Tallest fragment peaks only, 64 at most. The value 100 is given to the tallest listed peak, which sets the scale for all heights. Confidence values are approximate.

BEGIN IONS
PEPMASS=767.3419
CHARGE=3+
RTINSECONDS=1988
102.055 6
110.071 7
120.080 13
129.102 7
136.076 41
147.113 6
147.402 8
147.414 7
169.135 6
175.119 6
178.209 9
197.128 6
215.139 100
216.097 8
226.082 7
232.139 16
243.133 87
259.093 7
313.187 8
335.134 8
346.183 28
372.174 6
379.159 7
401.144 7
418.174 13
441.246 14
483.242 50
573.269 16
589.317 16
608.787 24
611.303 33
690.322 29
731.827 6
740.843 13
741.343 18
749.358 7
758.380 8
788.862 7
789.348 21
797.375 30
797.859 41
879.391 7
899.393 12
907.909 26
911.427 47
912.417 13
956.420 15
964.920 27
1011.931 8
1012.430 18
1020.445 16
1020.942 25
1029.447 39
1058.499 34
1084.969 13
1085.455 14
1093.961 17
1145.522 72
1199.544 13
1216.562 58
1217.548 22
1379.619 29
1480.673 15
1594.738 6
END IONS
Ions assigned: 175.119 is y(1), 232.139 is y(2), 346.183 is y(3), 483.242 is y(4), 611.303 is y(5), 797.375 is y(6), 911.427 is y(7), 1058.499 is y(8), 1145.522 is y(9), 573.269 is y(9)²⁺, 1216.562 is y(10), 608.787 is y(10)²⁺, 1379.619 is y(11), 690.322 is y(11)²⁺, 1480.673 is y(12), 740.843 is y(12)²⁺, 1594.738 is y(13), 797.859 is y(13)²⁺, 879.391 is y(14)²⁺, 907.909 is y(15)²⁺, 964.920 is y(16)²⁺, 1029.447 is y(17)²⁺, 1093.961 is y(18)²⁺, 243.133 is b(2), 372.174 is b(3), 1199.544 is y(10)-NH3, 731.827 is y(12)-H2O²⁺, 788.862 is y(13)-H2O²⁺, 789.348 is y(13)-NH3²⁺, 899.393 is y(15)-NH3²⁺, 956.420 is y(16)-NH3²⁺, 1020.445 is y(17)-H2O²⁺, 1020.942 is y(17)-NH3²⁺, 1084.969 is y(18)-H2O²⁺, 1085.455 is y(18)-NH3²⁺, 215.139 is a(2), 216.097 is int NT, 259.093 is int EE, 335.134 is int NGY, 379.159 is int YNT, 102.055 is E immonium, 110.071 is H immonium, 120.080 is F immonium, 136.076 is Y immonium, 741.343 is y(12)²⁺ M+1, 912.417 is y(7) M+1, 1217.548 is y(10) M+1
Leading candidate: IEENGYNTYASFNWQHNGR
Chance of being right: 0.99
Could also be: none
Formula: C101H138N30O33
Precursor error: -0.2 ppm
Neutral mass: 2299.004 Da
Residues whose order the peaks leave open: none

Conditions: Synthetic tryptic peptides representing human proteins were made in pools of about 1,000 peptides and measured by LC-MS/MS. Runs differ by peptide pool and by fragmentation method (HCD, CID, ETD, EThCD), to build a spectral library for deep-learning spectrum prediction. The sample: run type: standard; material: synthetic tryptic peptide pool. Instrument = Orbitrap Fusion ETD; fragmentation = HCD. Material: synthetic peptides.